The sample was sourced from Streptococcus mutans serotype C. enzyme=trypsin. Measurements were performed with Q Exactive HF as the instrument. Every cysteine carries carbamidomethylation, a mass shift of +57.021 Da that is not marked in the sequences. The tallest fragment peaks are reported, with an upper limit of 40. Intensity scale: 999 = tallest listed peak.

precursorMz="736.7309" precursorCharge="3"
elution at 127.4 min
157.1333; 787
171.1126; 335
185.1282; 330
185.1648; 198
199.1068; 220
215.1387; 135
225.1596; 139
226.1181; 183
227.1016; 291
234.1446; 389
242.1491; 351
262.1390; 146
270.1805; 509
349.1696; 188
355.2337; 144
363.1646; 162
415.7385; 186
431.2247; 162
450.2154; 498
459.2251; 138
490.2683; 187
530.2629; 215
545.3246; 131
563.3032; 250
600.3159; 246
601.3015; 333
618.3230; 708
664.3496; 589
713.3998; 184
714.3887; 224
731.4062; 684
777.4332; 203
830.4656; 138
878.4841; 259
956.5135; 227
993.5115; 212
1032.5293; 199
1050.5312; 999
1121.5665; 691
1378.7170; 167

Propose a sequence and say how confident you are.
QAYIAAIVSGLAGDTITITDSK [secure]

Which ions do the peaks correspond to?
157.1333 internal IA-CO; 171.1126 internal GL; 185.1282 internal IA; 215.1387 internal TI; 234.1446 y2; 242.1491 internal GLA; 349.1696 y3; 355.2337 internal AAIV; 363.1646 b3; 431.2247 y8-NH3^2+; 450.2154 y4; 459.2251 b4-NH3; 530.2629 b5-NH3; 563.3032 y5; 600.3159 b6-H2O; 601.3015 b6-NH3; 618.3230 b6; 664.3496 y6; 713.3998 b7-H2O; 714.3887 b7-NH3; 731.4062 b7; 777.4332 y7; 830.4656 b8; 878.4841 y8; 956.5135 b10-H2O; 993.5115 y9; 1032.5293 y10-H2O; 1050.5312 y10; 1121.5665 y11; 1378.7170 y14

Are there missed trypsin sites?
Zero missed sites.

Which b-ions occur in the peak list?
b3, b6, b7 and b8.

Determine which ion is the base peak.
For m/z 1050.5312, the assignment is y10: the last 10 residues (GDTITITDSK), charge 1+.

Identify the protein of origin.
Carbohydrate-binding domain-containing protein (IGS65_007965, A0AAX1K1I4), residues 509 to 530.